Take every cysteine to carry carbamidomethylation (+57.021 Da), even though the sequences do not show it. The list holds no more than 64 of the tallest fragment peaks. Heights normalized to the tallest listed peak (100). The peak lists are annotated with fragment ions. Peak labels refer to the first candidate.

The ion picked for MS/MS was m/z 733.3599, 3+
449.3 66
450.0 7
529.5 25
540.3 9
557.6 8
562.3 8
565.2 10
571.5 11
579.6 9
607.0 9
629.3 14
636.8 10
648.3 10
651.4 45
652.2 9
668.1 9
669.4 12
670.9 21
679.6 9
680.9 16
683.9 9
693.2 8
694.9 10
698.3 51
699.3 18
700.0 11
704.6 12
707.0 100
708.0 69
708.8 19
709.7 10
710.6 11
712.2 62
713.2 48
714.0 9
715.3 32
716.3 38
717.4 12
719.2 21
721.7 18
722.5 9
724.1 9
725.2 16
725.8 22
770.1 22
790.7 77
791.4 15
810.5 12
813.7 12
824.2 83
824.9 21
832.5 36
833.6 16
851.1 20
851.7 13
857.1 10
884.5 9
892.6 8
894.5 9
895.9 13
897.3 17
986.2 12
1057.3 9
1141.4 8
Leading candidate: no confident match
Precursor neutral mass: 2197.058 Da

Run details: Peptides were generated by digestion with trypsin. MS2 fragmentation method: CID. Fragment tolerance: 0.5 m/z.